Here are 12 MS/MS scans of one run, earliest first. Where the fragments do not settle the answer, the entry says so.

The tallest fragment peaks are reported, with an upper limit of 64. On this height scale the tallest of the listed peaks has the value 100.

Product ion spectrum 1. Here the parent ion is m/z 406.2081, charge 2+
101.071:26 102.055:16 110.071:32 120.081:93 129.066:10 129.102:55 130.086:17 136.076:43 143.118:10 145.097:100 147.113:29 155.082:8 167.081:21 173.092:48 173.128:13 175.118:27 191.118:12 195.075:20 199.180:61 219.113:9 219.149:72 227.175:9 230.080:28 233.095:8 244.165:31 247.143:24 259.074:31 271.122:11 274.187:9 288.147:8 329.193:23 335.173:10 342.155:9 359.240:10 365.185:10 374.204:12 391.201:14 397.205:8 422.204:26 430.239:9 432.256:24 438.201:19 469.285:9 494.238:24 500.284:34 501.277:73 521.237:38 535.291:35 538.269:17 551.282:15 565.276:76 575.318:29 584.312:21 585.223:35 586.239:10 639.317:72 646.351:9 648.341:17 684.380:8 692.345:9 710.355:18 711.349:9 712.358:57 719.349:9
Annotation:
147.113 y1
244.165 y2
391.201 y3
538.269 y4
639.317 y5
710.355 y6
173.092 b2
129.102 y1-H2O
130.086 y1-NH3
521.237 y4-NH3
575.318 y5-CH4SO
646.351 y6-CH4SO
692.345 y6-H2O
155.082 b2-H2O
145.097 a2
374.204 precursor-CH4SO++
120.081 imm. F
What it could be: {"TATFM(ox)PK": "90%"}
Chemical formula: C36H58N8O11S
Explained intensity: 36%
Bond coverage: 6 of 6
Precursor neutral mass: 810.402 Da

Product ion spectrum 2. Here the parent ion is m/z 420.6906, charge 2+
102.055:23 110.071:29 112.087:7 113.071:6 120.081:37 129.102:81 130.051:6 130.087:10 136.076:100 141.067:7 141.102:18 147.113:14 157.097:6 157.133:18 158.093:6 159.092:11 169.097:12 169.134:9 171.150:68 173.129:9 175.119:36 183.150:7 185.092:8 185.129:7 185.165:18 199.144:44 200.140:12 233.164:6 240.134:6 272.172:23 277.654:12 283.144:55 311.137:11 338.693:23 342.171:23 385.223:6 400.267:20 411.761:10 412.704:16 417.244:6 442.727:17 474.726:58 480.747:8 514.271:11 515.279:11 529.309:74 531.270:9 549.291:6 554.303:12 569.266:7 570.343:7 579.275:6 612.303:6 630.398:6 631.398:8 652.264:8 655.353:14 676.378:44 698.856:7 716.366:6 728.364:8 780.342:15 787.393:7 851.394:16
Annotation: no ion series assigned
What it could be: no peptide assigned
Precursor neutral mass: 839.367 Da

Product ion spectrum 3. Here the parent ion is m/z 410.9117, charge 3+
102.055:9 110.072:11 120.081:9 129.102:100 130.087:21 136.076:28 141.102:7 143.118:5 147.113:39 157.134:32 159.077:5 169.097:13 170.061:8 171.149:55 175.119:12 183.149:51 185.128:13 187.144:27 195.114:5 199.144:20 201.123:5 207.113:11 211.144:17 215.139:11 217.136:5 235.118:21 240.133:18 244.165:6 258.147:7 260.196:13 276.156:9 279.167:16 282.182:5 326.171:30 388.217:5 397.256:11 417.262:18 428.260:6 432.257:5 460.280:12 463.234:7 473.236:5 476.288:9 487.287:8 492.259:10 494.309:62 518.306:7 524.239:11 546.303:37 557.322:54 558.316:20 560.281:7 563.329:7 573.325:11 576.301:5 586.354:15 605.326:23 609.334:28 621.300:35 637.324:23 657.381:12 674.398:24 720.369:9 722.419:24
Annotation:
147.113 y1
276.156 y2
460.280 y4
557.322 y5
279.167 y5++
417.262 b3
546.303 b4
674.398 b5
129.102 y1-H2O
130.087 y1-NH3
258.147 y2-H2O
657.381 b5-NH3
518.306 a4
282.182 internal PAL
102.055 imm. E
120.081 imm. F
What it could be: {"RFIEKPALEK": "95%"}
Chemical formula: C57H95N15O15
Explained intensity: 33%
Bond coverage: 6 of 9
Precursor neutral mass: 1229.713 Da

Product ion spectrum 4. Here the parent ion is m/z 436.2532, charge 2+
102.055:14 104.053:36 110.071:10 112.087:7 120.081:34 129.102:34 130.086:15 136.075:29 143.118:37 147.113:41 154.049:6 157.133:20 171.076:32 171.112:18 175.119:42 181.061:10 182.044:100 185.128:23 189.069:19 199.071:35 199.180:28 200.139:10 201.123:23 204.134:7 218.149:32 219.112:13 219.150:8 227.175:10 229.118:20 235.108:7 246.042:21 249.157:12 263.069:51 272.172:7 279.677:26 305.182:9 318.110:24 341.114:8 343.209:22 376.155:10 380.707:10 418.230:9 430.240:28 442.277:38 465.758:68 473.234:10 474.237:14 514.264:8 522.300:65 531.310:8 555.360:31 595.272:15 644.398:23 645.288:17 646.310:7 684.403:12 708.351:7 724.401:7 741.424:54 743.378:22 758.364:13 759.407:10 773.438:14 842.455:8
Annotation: no ion series assigned
What it could be: no reliable match
Precursor neutral mass: 870.492 Da
Several fragments fit a peptide of similar m/z: MGELVAPR/2 at m/z 436.74, with y1 175.119, b2 189.069, y2 272.172, b3 318.110, y3 343.209, y4 442.277, y5 555.360, y6 684.403, y7 741.424

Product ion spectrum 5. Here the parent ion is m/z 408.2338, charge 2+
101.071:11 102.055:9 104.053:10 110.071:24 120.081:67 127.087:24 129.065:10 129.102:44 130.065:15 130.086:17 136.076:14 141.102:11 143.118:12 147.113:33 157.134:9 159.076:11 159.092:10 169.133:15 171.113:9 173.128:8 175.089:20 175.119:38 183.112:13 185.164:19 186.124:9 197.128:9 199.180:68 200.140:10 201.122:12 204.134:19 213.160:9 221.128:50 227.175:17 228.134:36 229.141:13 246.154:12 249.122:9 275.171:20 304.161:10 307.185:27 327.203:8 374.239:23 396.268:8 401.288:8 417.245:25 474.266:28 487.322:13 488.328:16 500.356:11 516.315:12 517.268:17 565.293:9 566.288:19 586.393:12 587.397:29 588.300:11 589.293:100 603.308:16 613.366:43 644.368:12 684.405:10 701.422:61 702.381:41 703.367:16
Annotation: no ion series assigned
What it could be: no reliable match
Precursor neutral mass: 814.453 Da
Several fragments fit a peptide of similar m/z: INVIVAGK/2 at m/z 407.26, with y1 147.113, y2 204.134, b2 228.134, y3 275.171, b3 327.203, y4 374.239, y5 487.322, y6 586.393

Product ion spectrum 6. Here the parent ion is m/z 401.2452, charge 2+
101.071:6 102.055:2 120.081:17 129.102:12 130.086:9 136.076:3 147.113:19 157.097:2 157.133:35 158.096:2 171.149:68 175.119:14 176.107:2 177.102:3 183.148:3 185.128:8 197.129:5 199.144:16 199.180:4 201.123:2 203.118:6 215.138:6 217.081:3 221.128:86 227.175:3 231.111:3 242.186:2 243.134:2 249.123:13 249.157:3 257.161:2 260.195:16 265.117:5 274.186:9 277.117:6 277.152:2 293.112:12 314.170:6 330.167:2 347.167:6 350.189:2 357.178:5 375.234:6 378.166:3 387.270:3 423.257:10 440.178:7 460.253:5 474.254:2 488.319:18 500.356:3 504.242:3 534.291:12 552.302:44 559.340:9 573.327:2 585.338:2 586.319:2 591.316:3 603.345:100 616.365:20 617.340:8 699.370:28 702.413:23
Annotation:
175.119 y1
274.186 y2
375.234 y3
488.319 y4
603.345 y5
702.413 y6
199.144 b2
314.170 b3
257.161 y2-NH3
585.338 y5-H2O
586.319 y5-NH3
171.149 a2
330.167 internal DLT
What it could be: {"VVDLTVR": "95%"}
Chemical formula: C35H64N10O11
Explained intensity: 36%
Bond coverage: 6 of 6
Precursor neutral mass: 800.476 Da

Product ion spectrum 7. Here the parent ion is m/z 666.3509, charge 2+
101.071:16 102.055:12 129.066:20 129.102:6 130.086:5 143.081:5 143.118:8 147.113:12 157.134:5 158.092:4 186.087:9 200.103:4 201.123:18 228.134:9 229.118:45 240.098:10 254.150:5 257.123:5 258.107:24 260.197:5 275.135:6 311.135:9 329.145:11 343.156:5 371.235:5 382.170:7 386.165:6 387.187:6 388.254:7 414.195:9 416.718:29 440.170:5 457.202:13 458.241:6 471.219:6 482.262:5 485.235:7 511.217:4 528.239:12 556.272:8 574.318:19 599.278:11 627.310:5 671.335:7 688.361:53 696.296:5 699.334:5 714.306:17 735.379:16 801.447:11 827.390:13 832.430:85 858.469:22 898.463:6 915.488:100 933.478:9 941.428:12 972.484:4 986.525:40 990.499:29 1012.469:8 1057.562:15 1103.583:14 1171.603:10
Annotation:
735.379 y7
832.430 y8
416.718 y8++
933.478 y9
990.499 y10
1103.583 y11
229.118 b2
158.092 y1-NH3
458.241 y9-H2O++
972.484 y10-H2O
482.262 b5-H2O
201.123 a2
414.195 internal PSATG
102.055 imm. E
What it could be: {"VEIGTPPSATGFR": "90%"}
Chemical formula: C59H94N16O19
Explained intensity: 31%
Bond coverage: 5 of 12
Precursor neutral mass: 1330.687 Da
Apparently also in the isolation window: GAEQAAADINAAGGINGEQIK/3 at m/z 666.67, with b2 129.066, y1 147.113, b3 258.107, y2 260.197, b4 386.165, y3 388.254, b5 457.202, b6 528.239, y5 574.318, b7 599.278, y6 688.361, b8 714.306, y7 801.447, b9 827.390, y8 858.469, y9 915.488, b10 941.428, y10 986.525, b11 1012.469, y11 1057.562, y12 1171.603

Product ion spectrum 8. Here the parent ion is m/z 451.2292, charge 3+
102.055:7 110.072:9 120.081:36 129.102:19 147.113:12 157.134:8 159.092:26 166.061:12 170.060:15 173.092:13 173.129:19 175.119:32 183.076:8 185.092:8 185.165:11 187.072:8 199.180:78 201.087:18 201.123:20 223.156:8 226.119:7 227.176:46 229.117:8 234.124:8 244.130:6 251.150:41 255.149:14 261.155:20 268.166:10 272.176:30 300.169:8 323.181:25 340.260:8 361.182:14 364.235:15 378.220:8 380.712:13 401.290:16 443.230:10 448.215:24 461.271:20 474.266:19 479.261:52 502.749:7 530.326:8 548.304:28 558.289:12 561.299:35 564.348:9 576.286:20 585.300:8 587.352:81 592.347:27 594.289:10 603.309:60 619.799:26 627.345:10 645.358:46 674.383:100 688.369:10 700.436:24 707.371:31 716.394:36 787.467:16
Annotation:
175.119 y1
380.712 y6++
502.749 y8++
576.286 y9++
619.799 y10++
201.123 b2
173.129 a2
102.055 imm. E
120.081 imm. F
What it could be: {"LSFEDFQPGRR": "80%"}
Precursor neutral mass: 1350.666 Da
Apparently also in the isolation window: WLELGER/2 at m/z 451.74, with b2 300.169, y3 361.182, y4 474.266, y5 603.309, y6 716.394

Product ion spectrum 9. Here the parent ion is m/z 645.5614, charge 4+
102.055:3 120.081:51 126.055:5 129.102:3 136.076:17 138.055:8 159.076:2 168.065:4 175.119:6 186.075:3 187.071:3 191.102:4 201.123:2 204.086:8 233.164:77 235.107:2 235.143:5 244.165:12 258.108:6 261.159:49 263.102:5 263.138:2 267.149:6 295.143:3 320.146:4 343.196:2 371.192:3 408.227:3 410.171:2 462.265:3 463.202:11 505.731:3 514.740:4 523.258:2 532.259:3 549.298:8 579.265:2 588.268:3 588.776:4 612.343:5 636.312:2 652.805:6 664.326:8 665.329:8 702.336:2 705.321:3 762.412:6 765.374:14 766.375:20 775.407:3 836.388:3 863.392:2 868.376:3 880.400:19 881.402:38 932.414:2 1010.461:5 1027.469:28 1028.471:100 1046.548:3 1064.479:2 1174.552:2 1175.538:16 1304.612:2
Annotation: no ion series assigned
What it could be: not identified
Precursor neutral mass: 2578.216 Da
Several fragments fit a peptide of similar m/z: IFFDTDSSSIR/2 at m/z 644.31, with y1 175.119, b2 261.159, b3 408.227, y4 462.265, b4 523.258, y5 549.298, y6 664.326, y7 765.374, y8 880.400, y9 1027.469

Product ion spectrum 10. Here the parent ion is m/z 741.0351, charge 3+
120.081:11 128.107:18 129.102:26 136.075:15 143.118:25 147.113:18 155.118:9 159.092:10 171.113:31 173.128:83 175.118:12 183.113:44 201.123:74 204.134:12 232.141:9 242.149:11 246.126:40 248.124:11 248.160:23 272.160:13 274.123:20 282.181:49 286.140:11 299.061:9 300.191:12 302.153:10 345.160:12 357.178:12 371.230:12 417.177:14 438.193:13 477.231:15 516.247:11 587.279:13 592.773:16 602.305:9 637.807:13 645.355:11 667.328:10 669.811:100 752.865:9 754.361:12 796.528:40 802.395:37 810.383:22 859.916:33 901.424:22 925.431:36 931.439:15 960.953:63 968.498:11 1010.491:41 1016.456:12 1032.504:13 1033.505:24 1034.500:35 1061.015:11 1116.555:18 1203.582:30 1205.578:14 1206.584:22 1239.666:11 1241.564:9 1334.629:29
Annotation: no ion series assigned
What it could be: no confident match
Precursor neutral mass: 2220.083 Da
Several fragments fit a peptide of similar m/z: VTVAMVDAVMSGKEPEVNDTK/3 at m/z 740.70, with y1 147.113, b2 201.123, y2 248.160, b3 300.191, b4 371.230, y4 477.231, y7 802.395, y8 931.439, y10 1116.555, y11 1203.582, y12 1334.629

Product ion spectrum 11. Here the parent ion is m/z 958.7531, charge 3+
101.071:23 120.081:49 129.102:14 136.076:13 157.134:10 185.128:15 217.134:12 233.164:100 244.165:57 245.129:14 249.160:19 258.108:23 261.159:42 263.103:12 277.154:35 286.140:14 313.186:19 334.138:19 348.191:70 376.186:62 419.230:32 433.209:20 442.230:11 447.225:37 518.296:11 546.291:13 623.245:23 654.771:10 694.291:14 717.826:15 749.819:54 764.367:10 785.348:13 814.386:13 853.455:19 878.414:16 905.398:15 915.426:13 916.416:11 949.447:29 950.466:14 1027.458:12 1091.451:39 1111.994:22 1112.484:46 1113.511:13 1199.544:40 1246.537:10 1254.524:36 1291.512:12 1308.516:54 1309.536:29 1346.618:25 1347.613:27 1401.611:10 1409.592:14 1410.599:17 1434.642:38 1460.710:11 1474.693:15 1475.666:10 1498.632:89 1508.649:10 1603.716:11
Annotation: no ion series assigned
What it could be: no confident match
Precursor neutral mass: 2873.237 Da

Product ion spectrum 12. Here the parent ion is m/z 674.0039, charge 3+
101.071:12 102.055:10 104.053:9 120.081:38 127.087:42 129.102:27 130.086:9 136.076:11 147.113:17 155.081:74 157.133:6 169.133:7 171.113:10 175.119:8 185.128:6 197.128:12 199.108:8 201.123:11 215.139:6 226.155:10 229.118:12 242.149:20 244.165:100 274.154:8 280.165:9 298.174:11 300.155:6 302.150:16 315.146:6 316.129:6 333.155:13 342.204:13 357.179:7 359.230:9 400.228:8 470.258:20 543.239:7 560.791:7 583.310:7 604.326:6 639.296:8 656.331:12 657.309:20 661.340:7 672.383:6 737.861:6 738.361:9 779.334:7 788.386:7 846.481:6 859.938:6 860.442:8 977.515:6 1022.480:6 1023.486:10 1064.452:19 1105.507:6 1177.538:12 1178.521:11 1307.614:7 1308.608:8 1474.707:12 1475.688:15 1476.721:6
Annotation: no ion series assigned
What it could be: not identified
Precursor neutral mass: 2018.990 Da

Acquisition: A ground-truth metaproteomics dataset built to benchmark statistical methods for differential protein abundance. Six microbes were grown in biological quadruplicate under one or two conditions (temperature, light, medium, or closely related strains) and their peptides were mixed at defined ratios into three background matrices (mouse feces, sterile corn root, gnotobiotic mouse feces), giving 13 mixes of different complexity in quadruplicate; pure cultures were also measured. The proteins had been digested by trypsin. Instrument: Orbitrap Exploris 480 (fragmentation by HCD).